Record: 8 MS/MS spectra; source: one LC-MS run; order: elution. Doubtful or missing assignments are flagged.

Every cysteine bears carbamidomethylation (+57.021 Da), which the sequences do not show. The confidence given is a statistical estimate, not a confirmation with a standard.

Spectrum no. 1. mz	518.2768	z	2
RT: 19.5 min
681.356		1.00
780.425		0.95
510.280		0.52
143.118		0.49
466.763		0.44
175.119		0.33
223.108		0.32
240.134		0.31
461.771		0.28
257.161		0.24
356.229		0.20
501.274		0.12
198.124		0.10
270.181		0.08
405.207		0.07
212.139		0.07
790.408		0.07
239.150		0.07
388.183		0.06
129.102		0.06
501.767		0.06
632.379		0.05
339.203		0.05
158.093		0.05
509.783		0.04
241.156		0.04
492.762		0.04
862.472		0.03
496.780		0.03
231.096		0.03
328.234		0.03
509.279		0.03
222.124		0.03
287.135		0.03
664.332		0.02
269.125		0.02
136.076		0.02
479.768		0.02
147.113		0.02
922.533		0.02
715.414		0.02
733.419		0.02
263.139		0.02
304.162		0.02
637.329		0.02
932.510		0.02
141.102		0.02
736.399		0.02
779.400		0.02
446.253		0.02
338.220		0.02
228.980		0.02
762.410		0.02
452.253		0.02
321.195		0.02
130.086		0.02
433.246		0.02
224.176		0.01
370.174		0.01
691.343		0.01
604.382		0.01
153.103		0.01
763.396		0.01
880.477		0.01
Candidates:
#1 KQFEDLQK: 0.80
Marked peaks:
147.113  y1
779.400  y6
257.161  b2
129.102  y1-H2O
130.086  y1-NH3
239.150  b2-H2O
240.134  b2-NH3
509.279  parent-H2O++

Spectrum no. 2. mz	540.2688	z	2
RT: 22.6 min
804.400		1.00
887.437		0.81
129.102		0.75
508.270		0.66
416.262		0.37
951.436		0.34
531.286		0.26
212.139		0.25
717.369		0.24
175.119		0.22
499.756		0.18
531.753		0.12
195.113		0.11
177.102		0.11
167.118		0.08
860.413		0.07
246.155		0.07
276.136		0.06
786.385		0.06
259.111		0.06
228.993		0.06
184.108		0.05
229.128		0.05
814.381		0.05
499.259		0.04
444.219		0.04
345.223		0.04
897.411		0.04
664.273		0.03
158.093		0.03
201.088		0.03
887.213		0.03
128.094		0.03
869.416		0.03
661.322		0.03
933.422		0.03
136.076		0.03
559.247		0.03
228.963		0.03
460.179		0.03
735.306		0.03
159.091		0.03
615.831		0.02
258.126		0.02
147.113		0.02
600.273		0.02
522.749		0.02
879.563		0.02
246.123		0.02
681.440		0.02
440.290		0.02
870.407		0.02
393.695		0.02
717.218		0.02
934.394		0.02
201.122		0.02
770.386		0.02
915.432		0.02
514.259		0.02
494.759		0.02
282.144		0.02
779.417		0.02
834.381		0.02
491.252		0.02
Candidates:
#1 KM[Oxidation]SWDAVAR: 0.99
Marked peaks:
175.119  y1
246.155  y2
345.223  y3
416.262  y4
531.286  y5
717.369  y6
804.400  y7
951.436  y8
276.136  b2
664.273  b5
735.306  b6
834.381  b7
158.093  y1-NH3
229.128  y2-NH3
514.259  y5-NH3
786.385  y7-H2O
393.695  y7-H2O++
887.437  y8-CH4SO
933.422  y8-H2O
934.394  y8-NH3
212.139  b2-CH4SO
258.126  b2-H2O
259.111  b2-NH3
600.273  b5-CH4SO
770.386  b7-CH4SO
508.270  parent-CH4SO++
531.753  parent-NH3++
460.179  int. SWDA
159.091  Imm-W

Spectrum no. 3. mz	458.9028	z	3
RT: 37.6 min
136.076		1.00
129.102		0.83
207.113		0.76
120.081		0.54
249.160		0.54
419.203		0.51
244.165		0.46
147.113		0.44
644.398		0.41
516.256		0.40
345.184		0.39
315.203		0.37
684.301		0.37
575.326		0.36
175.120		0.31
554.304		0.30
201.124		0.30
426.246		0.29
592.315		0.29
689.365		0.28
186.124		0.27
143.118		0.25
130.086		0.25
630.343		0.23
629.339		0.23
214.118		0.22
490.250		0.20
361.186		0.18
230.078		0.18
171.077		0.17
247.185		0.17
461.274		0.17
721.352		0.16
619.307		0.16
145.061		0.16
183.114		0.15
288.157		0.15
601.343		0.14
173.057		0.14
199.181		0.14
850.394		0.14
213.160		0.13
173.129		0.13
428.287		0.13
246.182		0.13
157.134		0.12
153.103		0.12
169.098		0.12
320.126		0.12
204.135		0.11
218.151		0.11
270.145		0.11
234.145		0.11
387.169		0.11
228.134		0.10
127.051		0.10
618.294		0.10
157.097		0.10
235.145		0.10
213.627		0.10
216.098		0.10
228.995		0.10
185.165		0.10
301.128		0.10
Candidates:
#1 RFDPLQGAPM[Oxidation]AR: 0.90
Marked peaks:
175.120  y1
490.250  y4
618.294  y6
419.203  b3
516.256  b4
629.339  b5
426.246  y4-CH4SO
554.304  y6-CH4SO
601.343  a5
120.081  Imm-F

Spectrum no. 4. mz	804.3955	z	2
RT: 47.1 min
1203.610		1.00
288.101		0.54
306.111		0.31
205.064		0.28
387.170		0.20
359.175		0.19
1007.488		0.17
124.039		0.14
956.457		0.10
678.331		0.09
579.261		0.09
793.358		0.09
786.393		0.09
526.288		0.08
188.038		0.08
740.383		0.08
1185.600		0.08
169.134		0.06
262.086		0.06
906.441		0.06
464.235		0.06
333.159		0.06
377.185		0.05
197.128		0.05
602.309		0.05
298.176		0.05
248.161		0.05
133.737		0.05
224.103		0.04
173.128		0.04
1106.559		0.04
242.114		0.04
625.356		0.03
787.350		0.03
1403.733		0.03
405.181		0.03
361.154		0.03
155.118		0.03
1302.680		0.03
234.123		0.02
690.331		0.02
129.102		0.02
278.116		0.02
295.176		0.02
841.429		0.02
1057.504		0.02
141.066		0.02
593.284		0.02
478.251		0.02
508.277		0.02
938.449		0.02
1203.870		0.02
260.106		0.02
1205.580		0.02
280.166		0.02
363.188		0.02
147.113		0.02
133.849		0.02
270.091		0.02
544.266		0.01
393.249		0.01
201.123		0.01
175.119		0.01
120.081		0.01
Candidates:
#1 GM[Oxidation]TVPVTLDVDTDTK: 0.99
Marked peaks:
147.113  y1
248.161  y2
363.188  y3
464.235  y4
579.261  y5
678.331  y6
793.358  y7
906.441  y8
1007.488  y9
1106.559  y10
1203.610  y11
602.309  y11++
1302.680  y12
1403.733  y13
205.064  b2
306.111  b3
405.181  b4
129.102  y1-H2O
1185.600  y11-H2O
141.066  b2-CH4SO
242.114  b3-CH4SO
288.101  b3-H2O
387.170  b4-H2O
278.116  a3
377.185  a4
169.134  int. VP-CO
173.128  int. TV-CO
197.128  int. VP
201.123  int. TV
280.166  int. TVP-H2O
298.176  int. TVP
526.288  int. PVTLD
625.356  int. PVTLDV

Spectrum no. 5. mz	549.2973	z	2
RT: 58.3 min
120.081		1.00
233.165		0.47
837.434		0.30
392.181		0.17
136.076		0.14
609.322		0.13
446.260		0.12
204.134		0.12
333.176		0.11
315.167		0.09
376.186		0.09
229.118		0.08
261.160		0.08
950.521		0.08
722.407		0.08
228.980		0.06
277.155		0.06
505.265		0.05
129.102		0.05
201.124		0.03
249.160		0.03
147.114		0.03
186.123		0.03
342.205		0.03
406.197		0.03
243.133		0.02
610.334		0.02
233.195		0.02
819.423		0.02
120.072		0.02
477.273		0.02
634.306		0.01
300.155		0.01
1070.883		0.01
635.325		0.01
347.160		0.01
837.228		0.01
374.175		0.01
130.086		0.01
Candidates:
#1 FLDLYLEGK: 0.99
Marked peaks:
147.114  y1
204.134  y2
333.176  y3
446.260  y4
609.322  y5
722.407  y6
837.434  y7
950.521  y8
261.160  b2
376.186  b3
129.102  y1-H2O
130.086  y1-NH3
186.123  y2-H2O
315.167  y3-H2O
819.423  y7-H2O
233.165  a2
201.124  int. LD-CO
229.118  int. LD
243.133  int. LE
249.160  int. LY-CO
277.155  int. LY
300.155  int. LEG
342.205  int. LDL
392.181  int. DLY
406.197  int. YLE
505.265  int. LDLY
120.081  Imm-F
136.076  Imm-Y

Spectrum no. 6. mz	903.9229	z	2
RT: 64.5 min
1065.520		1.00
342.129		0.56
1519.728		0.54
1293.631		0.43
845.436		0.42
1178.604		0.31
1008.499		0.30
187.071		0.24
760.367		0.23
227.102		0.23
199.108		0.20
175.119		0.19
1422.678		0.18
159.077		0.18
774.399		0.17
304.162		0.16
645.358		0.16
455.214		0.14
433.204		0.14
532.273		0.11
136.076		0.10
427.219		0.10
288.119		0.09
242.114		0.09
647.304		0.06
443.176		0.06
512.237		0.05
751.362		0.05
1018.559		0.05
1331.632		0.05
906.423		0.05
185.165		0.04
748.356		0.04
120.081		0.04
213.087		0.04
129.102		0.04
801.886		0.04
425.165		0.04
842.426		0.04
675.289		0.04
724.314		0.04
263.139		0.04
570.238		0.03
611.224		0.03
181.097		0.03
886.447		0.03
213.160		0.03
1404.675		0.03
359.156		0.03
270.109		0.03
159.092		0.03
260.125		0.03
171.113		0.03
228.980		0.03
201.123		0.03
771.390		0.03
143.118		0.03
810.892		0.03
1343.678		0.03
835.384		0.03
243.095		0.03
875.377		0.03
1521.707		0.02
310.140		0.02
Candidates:
#1 DATPEDLGYAELVEER: 0.99
Marked peaks:
175.119  y1
304.162  y2
433.204  y3
532.273  y4
645.358  y5
774.399  y6
845.436  y7
1008.499  y8
1065.520  y9
1178.604  y10
1293.631  y11
1422.678  y12
1519.728  y13
760.367  y13++
810.892  y14++
187.071  b2
288.119  b3
1404.675  y12-H2O
751.362  y13-H2O++
801.886  y14-H2O++
270.109  b3-H2O
724.314  b7-H2O
159.077  a2
260.125  a3
143.118  int. LG-CO
171.113  int. LG
181.097  int. TP-H2O
185.165  int. LV-CO
199.108  int. TP
213.160  int. LV
227.102  int. PE
342.129  int. PED
443.176  int. TPED
455.214  int. PEDL
512.237  int. PEDLG
136.076  Imm-Y

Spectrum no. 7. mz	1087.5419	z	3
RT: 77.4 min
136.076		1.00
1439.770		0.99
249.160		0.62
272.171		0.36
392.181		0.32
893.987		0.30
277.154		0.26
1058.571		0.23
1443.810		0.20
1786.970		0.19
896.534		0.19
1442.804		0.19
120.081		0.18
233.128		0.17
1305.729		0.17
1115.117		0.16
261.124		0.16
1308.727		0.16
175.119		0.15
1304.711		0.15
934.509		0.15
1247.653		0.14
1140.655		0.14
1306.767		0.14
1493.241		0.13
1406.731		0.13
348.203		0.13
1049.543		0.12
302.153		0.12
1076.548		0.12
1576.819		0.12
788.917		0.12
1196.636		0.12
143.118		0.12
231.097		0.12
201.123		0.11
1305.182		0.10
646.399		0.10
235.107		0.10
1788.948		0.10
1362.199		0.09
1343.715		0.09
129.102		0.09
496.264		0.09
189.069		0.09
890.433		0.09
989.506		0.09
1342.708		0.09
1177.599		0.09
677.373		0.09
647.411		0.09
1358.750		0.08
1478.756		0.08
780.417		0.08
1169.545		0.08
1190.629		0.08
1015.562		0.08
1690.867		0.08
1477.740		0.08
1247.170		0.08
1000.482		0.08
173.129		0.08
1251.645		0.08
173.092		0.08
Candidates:
#1 YLDFNDTYLSLEPLHPSDMIGGLLAVNPR: 0.90
Marked peaks:
175.119  y1
272.171  y2
896.534  y9
1140.655  y11
1342.708  y13
1439.770  y14
1576.819  y15
788.917  y15++
1786.970  y17
893.987  y17++
1058.571  y20++
1115.117  y21++
1196.636  y22++
1247.170  y23++
277.154  b2
392.181  b3
249.160  a2
173.129  int. LS-CO
201.123  int. LS
302.153  int. MIG
348.203  int. PLH
120.081  Imm-F
136.076  Imm-Y
1343.715  y13 13C

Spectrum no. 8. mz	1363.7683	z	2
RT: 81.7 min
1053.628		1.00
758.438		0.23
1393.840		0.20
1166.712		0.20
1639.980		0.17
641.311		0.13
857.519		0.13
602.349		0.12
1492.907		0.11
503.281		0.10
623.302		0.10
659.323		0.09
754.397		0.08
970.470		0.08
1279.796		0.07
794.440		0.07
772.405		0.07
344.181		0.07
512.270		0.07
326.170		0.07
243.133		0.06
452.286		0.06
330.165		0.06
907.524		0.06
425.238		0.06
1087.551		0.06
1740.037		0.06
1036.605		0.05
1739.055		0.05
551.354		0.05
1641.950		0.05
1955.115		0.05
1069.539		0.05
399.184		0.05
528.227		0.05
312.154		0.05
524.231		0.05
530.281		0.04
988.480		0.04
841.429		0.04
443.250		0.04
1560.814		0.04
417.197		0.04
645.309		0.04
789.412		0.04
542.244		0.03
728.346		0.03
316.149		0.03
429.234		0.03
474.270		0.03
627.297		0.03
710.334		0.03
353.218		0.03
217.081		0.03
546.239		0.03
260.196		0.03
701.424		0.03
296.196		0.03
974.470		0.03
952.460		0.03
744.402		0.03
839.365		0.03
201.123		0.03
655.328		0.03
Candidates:
#1 LETVSEISEVFVNLIPVVGVVNELK: 0.99
Marked peaks:
260.196  y2
503.281  y4
602.349  y5
701.424  y6
758.438  y7
1053.628  y10
1166.712  y11
1279.796  y12
1393.840  y13
1492.907  y14
1639.980  y15
1739.055  y16
1955.115  y18
243.133  b2
344.181  b3
443.250  b4
530.281  b5
659.323  b6
772.405  b7
988.480  b9
1087.551  b10
1560.814  b14
1036.605  y10-NH3
326.170  b3-H2O
425.238  b4-H2O
512.270  b5-H2O
641.311  b6-H2O
754.397  b7-H2O
841.429  b8-H2O
970.470  b9-H2O
1069.539  b10-H2O
201.123  int. TV
217.081  int. SE
296.196  int. PVV
312.154  int. ETV-H2O
316.149  int. VSE
330.165  int. ETV
353.218  int. PVVG
417.197  int. ETVS
429.234  int. VSEI
452.286  int. PVVGV
474.270  int. FVNL
551.354  int. PVVGVV

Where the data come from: Experimental condition: organism: Metallosphaera javensis; material: whole cells; treatment: none (host monoculture). Proteins were subjected to digestion with trypsin. Instrument: Orbitrap Exploris 480 (fragmentation by HCD).